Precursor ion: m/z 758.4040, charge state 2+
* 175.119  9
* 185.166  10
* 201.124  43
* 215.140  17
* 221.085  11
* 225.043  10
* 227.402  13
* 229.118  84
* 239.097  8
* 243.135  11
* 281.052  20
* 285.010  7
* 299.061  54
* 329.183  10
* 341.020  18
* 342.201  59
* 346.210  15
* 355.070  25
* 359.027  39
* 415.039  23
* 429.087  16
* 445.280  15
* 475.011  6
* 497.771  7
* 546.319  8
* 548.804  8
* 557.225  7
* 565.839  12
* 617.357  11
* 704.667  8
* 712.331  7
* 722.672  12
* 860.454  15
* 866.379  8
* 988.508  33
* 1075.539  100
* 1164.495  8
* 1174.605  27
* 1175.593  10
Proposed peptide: DLLVSGADQATVQAK, firm
Theoretical neutral mass: 1514.7940 Da; Matched intensity: 52%; Bond coverage: 9 of 14; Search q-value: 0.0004; Taxon: Streptococcus pneumoniae; Precursor neutral mass: 1514.793 Da; Residues the ladder does not order: D1-L2, G6-A7, D8-Q9, Q13-K15
Fragment ions: a2 at 201.12 | b2 at 229.12 | y3-17 at 329.18 | b3 at 342.20 | y3 at 346.21 | y4 at 445.28 | y5 at 546.32 | y6 at 617.36 | y8 at 860.45 | y10 at 988.51 | y11 at 1075.54 | y12 at 1174.61

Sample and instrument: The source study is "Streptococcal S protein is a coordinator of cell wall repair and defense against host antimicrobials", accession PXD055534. The sample under study is from Streptococcus pneumoniae D39. The study examines how the conserved streptococcal S protein (Ess) coordinates cell wall repair and modification in Streptococcus pneumoniae. Proteins interacting with the S protein were identified by GFP-Trap pull-down of a GFP-Ess fusion strain compared with a strain expressing GFP alone as a negative control, followed by LC-MS/MS. Experimental condition: strain: D39; material: cell lysate; medium: C+Y medium; time: exponential phase (OD600 0.2); extract: GFP-Trap pull-down. Digested with trypsin. Which instrument? Orbitrap Exploris 480.